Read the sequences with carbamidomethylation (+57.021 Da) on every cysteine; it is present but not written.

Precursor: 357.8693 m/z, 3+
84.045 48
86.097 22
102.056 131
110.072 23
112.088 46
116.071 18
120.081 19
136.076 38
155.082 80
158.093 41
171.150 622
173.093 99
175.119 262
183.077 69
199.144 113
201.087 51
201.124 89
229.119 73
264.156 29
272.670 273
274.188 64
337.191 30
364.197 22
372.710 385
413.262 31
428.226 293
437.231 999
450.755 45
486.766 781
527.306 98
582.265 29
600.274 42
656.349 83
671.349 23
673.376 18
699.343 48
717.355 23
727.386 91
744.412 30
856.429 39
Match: VVEAENRVR - 0.99
Molecular formula: C44H78N16O15; Calculated monoisotopic mass: 1070.5833 Da; Precursor mass error: +2.6 ppm; Matched intensity: 92%; Source protein: Putative Efflux transporter, membrane fusion protein (NITINOP_0488, A0A0S4KQK5); Residues: 180-188; Residues the ladder does not order: N6-R7
Explained peaks: 84.045 = immonium E-H2O | 102.056 = immonium E | 112.088 = immonium R-NH3 | 158.093 = y1-NH3 | 171.150 = a2 | 173.093 = internal EA-CO | 175.119 = y1 | 183.077 = internal EA-H2O | 199.144 = b2 | 201.087 = internal EA | 201.124 = internal VE-CO | 229.119 = internal VE | 264.156 = y4-NH3++ | 272.670 = y4++ | 274.188 = y2 | 337.191 = y5++ | 364.197 = y6-NH3++ | 372.710 = y6++ | 413.262 = y3-NH3 | 428.226 = y7-H2O++ | 437.231 = y7++ | 486.766 = y8++ | 527.306 = y4-NH3 | 656.349 = y5-NH3 | 673.376 = y5 | 727.386 = y6-NH3 | 744.412 = y6 | 856.429 = y7-NH3

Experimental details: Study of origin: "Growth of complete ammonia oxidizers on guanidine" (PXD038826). Taxon: Candidatus Nitrospira inopinata. Cells lysed in urea/thiourea, reduced with DTT, alkylated with iodoacetamide, trypsin digested, desalted on C18 ZipTips; nanoLC-MS on Q Exactive HF, Orbitrap MS 350-1550 m/z at 120,000 resolution. Protein cleavage by trypsin. Instrument used: Q Exactive HF. Fragmentation used: HCD.